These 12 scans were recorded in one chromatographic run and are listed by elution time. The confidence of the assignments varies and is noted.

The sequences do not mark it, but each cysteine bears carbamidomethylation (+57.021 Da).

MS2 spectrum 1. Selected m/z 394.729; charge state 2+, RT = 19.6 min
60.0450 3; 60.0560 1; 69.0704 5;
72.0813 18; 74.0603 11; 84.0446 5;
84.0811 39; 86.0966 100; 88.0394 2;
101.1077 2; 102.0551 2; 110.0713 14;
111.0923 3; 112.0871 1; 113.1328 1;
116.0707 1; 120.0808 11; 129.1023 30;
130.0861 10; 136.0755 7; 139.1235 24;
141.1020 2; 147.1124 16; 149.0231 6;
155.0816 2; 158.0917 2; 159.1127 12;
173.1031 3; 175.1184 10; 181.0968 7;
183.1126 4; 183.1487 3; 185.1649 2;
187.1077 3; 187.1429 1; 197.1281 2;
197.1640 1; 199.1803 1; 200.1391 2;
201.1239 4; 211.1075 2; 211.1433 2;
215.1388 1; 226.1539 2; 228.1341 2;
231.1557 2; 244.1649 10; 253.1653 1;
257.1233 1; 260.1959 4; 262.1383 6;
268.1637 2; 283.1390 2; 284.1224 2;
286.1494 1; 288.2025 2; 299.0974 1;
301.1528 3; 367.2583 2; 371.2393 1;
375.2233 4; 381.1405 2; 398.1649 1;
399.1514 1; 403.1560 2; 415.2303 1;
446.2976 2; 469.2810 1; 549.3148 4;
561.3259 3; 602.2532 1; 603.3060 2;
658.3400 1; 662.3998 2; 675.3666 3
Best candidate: INSVIDK [70%]
Interpreted peaks: imm. L/I (86.0966) | imm. K-NH3 (84.0811) | y1-H2O (129.1023) | imm. V (72.0813) | y1 (147.1124) | y1-NH3 (130.0861) | y2 (262.1383) | y3 (375.2233) | internal NSV (301.1528) | imm. S (60.0450) | y6 (675.3666) | y5 (561.3259) | b2 (228.1341) | imm. K (101.1077) | imm. D (88.0394) | internal NSV-H2O (283.1390) | b2-NH3 (211.1075) | a2 (200.1391) | y6-NH3 (658.3400)

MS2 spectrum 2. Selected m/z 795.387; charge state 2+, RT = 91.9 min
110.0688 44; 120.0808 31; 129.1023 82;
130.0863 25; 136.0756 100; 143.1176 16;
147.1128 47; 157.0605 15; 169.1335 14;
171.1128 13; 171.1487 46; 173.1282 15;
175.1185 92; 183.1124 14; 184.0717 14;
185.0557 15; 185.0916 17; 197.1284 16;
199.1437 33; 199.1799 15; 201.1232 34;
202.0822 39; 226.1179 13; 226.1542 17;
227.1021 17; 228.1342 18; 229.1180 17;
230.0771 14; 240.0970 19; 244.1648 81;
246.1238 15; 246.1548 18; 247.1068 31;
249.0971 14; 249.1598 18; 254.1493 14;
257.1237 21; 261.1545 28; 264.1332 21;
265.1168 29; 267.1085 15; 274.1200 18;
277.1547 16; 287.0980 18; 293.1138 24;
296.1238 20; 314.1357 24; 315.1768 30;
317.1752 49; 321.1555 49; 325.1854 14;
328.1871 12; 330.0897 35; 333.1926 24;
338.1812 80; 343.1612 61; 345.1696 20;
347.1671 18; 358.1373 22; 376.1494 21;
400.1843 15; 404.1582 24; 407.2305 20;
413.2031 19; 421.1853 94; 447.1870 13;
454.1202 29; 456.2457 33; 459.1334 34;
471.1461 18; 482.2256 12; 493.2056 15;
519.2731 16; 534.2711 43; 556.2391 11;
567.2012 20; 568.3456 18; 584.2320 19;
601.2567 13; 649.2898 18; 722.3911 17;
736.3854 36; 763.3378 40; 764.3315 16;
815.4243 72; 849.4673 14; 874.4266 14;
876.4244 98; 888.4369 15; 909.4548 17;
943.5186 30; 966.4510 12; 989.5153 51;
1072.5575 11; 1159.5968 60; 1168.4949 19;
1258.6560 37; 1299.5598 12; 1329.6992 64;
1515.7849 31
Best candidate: unknown

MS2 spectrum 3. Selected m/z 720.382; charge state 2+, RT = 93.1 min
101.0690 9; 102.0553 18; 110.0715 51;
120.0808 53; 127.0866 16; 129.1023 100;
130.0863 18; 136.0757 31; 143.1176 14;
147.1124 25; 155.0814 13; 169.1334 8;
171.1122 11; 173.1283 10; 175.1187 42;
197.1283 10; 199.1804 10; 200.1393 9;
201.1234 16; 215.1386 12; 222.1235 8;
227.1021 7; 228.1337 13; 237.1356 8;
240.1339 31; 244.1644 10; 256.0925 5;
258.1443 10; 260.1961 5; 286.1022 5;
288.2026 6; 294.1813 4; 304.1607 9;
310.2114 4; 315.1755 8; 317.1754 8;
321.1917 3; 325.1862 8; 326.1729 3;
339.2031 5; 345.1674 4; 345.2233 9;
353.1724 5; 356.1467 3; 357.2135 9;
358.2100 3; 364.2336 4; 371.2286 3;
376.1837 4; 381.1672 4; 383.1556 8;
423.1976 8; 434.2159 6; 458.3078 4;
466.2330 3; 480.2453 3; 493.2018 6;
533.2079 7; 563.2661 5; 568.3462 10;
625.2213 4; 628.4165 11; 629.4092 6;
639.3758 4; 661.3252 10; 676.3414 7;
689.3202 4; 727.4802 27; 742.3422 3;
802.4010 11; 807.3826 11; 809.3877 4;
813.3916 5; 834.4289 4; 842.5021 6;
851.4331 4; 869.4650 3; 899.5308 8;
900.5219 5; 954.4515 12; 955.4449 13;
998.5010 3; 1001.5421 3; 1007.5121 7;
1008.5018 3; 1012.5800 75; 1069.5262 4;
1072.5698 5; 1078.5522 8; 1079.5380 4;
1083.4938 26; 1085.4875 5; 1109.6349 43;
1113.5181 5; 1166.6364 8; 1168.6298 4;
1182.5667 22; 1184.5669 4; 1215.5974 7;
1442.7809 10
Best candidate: unknown

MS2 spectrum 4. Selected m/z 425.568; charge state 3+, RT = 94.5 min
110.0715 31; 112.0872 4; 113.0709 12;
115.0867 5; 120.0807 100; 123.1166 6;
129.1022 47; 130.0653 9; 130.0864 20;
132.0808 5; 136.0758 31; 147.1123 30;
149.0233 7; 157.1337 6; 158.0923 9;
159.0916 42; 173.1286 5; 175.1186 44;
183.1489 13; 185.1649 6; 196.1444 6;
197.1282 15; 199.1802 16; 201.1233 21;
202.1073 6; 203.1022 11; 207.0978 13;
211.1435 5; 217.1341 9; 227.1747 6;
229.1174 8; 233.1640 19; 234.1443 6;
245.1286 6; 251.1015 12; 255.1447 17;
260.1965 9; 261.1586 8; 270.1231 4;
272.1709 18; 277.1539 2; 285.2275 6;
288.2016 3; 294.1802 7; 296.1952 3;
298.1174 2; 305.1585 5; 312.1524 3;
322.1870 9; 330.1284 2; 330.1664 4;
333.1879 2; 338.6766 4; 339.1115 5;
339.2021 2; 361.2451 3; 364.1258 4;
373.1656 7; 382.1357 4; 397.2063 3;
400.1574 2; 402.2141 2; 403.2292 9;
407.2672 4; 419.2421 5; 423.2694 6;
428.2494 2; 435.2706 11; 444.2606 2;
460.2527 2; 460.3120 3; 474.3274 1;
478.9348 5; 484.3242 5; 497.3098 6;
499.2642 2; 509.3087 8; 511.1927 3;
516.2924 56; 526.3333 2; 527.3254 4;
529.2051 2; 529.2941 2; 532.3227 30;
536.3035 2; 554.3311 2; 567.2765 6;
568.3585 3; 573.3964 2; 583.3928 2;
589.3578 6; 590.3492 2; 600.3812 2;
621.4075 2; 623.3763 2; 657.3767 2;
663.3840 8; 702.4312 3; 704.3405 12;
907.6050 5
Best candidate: KVEAEWPIFR [90%]
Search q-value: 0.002
Interpreted peaks: imm. F (120.0807) | y1 (175.1186) | imm. W (159.0916) | y4 (532.3227) | y3 (435.2706) | y1-NH3 (158.0923) | y2 (322.1870) | y2-NH3 (305.1585) | b2-NH3 (211.1435) | imm. R-NH3 (112.0872) | b3-H2O (339.2021) | internal EAE (330.1284) | b4 (428.2494)

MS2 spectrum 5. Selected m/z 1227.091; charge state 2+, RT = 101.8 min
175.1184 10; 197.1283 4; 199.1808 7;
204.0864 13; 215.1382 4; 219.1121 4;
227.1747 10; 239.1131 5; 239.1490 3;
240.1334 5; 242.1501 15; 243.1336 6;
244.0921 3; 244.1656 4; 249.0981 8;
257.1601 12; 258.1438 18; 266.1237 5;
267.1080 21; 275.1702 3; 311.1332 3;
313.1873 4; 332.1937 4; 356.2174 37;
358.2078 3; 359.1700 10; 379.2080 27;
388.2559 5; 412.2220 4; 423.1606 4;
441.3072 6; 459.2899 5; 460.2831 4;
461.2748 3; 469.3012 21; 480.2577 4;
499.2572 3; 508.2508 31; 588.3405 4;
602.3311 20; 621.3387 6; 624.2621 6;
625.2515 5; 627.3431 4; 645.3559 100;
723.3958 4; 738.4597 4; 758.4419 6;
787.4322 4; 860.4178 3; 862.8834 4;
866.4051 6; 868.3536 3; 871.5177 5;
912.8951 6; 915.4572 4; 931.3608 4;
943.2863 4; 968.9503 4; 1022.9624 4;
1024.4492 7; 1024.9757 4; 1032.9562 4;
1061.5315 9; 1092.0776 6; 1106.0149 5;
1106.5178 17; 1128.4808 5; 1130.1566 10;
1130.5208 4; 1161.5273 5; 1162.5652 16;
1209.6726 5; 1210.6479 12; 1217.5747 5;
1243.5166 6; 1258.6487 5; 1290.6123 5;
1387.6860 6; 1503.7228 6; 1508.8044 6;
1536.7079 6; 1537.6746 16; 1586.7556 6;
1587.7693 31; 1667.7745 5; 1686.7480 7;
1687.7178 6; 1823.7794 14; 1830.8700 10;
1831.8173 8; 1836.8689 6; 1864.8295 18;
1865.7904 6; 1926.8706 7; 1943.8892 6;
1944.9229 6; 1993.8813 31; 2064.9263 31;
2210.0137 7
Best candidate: unidentified
A peptide near this m/z would explain some peaks: IQHEIEDAEERADQAEQALQK [z=2] - b2 (242.1501) | y2 (275.1702) | b3 (379.2080) | y3 (388.2559) | y4 (459.2899) | b4 (508.2508) | b5 (621.3387) | y7 (787.4322) | b16 (1864.8295)

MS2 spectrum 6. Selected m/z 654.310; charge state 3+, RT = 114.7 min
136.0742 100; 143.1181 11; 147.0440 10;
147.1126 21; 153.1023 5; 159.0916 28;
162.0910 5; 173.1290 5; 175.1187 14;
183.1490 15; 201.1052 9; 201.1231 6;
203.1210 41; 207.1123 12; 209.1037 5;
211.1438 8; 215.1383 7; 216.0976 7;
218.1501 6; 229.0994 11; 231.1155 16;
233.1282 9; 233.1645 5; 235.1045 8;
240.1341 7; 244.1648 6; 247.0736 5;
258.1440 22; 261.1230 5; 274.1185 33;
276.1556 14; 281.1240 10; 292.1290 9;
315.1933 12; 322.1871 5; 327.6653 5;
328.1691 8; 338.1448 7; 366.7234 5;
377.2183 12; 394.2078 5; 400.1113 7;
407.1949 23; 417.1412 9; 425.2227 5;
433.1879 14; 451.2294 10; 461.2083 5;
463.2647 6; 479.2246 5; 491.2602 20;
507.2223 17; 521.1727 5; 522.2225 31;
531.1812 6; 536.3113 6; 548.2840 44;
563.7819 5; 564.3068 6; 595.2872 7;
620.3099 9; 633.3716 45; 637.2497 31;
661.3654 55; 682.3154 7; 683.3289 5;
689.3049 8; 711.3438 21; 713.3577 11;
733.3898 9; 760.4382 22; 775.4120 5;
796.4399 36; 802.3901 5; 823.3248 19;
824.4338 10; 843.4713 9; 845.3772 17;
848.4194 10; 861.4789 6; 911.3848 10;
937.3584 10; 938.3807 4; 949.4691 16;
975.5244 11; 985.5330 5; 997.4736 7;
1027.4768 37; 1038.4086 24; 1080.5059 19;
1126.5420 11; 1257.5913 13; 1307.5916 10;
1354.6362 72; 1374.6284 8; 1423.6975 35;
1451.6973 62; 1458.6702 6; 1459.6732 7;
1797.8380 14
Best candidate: unassigned

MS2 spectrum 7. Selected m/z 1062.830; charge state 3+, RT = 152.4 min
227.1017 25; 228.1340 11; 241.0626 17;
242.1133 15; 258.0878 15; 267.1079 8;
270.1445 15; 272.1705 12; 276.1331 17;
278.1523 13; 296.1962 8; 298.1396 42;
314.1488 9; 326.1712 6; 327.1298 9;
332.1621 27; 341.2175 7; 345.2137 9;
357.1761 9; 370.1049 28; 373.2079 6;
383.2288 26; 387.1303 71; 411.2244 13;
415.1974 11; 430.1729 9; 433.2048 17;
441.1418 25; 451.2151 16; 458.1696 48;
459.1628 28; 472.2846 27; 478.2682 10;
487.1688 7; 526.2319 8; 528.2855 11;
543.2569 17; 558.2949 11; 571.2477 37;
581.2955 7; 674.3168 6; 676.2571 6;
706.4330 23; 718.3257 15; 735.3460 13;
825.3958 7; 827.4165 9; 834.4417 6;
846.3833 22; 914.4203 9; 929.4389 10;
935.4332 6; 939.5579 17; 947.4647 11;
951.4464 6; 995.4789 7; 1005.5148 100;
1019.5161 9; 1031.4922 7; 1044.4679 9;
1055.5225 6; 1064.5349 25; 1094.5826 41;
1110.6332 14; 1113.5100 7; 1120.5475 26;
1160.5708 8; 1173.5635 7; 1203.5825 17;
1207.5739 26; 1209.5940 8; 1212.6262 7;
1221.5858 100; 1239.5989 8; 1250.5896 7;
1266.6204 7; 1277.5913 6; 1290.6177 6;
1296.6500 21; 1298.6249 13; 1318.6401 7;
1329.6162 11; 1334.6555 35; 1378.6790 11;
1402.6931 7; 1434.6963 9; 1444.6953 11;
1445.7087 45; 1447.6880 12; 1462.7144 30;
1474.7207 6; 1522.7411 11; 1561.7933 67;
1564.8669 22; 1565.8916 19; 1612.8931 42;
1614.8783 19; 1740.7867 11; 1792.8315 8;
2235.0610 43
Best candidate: unknown

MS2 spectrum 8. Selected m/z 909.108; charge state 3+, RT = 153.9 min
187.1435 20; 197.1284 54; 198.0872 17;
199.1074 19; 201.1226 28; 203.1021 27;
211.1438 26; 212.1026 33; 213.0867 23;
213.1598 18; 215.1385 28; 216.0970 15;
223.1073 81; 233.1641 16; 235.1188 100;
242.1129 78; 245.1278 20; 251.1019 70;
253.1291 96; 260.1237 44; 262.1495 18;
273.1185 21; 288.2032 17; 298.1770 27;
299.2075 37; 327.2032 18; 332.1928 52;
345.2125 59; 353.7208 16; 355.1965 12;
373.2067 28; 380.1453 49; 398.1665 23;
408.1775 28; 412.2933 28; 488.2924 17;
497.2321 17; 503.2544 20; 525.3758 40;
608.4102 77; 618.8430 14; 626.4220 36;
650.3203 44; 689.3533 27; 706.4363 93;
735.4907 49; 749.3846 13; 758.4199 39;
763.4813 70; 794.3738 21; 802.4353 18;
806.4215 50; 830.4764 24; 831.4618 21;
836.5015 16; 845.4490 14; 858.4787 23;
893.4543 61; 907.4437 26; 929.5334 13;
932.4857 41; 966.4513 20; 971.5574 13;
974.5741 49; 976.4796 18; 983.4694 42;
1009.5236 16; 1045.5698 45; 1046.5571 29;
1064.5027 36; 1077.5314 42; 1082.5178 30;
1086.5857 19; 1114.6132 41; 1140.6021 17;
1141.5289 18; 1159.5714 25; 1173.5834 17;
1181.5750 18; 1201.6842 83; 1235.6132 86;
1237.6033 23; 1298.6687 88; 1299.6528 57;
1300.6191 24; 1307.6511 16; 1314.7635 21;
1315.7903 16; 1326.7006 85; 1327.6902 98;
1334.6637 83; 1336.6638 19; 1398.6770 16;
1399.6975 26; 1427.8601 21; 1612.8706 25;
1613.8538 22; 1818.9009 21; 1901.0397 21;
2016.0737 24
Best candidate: not identified

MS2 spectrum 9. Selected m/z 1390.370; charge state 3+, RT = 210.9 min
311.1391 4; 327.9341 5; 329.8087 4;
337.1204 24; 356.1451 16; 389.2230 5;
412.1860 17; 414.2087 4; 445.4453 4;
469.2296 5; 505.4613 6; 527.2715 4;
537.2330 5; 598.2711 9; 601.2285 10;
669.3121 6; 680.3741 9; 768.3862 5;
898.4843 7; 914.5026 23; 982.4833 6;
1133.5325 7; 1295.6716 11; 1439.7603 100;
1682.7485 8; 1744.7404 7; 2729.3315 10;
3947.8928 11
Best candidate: (ac)-M(ox)FYTPEEIEAVNVPNIQNLLQLDPWLEPYKHEIK [60%]
Interpreted peaks: y11 (1439.7603) | b2 (337.1204) | y7 (914.5026) | internal FYT (412.1860) | internal PEE (356.1451) | b4 (601.2285) | internal PEEIE (598.2711) | internal PEEI (469.2296) | b4-CH4SO (537.2330) | internal FY (311.1391)

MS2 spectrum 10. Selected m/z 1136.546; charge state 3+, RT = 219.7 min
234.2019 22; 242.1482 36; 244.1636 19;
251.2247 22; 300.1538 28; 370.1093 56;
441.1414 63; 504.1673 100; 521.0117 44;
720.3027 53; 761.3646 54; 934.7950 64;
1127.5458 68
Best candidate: unassigned

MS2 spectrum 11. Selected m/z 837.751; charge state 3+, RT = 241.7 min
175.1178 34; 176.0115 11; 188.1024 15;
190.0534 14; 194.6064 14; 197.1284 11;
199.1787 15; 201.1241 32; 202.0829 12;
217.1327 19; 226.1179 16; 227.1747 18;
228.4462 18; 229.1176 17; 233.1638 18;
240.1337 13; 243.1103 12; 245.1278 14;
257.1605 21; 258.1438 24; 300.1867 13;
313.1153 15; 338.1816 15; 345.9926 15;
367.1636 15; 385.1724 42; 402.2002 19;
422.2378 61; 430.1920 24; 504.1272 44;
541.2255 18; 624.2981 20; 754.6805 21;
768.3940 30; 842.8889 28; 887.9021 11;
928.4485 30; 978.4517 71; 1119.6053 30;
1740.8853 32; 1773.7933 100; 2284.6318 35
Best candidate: unidentified

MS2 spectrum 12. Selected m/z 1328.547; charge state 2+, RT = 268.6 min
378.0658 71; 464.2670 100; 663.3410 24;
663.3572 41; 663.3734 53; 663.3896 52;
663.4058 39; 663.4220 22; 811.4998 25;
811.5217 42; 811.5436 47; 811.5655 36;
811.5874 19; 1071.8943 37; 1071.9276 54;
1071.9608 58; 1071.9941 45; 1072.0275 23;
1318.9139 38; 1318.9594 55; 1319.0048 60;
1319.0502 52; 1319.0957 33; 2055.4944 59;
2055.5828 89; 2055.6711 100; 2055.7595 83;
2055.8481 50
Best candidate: no confident match

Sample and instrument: Taxon: Schistosoma mansoni. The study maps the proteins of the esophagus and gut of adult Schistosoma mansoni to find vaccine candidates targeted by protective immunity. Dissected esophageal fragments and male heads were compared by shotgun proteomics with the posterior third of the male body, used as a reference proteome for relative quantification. The sample: material: male head; time: adult, 45 days after mouse infection; sex: male. The digesting enzyme was trypsin.